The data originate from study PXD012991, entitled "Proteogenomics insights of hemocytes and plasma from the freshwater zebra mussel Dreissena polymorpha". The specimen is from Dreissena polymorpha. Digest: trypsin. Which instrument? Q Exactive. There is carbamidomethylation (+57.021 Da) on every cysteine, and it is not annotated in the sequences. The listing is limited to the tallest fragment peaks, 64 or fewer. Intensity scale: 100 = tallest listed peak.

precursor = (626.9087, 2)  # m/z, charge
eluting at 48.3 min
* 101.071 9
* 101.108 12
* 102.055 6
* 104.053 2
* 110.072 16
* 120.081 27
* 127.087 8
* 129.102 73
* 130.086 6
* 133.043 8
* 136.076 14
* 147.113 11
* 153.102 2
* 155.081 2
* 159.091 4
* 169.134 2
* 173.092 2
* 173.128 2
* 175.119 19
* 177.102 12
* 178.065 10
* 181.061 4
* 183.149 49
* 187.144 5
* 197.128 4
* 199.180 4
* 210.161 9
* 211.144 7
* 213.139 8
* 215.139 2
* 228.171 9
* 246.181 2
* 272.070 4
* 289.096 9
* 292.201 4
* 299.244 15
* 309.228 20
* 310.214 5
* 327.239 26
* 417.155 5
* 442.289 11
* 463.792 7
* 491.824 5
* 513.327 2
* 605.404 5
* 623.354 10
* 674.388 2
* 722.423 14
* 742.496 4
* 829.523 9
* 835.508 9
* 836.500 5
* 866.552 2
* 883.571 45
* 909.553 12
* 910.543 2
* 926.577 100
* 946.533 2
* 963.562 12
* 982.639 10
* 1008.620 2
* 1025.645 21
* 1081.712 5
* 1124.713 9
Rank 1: KVVPSALK(carb)VLR, probability 0.85; another sequence or form, probability 0.15
PTMs: carbamylation on K8
Chemical formula: C57H105N17O14
Calculated monoisotopic mass: 1251.8027 Da
Intensity explained: 39%
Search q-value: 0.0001
Precursor neutral mass: 1251.803 Da
Residues whose order the peaks leave open: A6-K8, V9-L10
Assigned peaks: a1 (101.108), y1 (175.119), b2-H2O (210.161), b2-NH3 (211.144), b2 (228.171), a3 (299.244), b3-H2O (309.228), b3-NH3 (310.214), b3 (327.239), y8++ (463.792), y9++ (513.327), y6 (742.496), y7 (829.523), b8 (866.552), y8-NH3 (909.553), y8 (926.577), y9-NH3 (1008.620), y9 (1025.645), y10 (1124.713)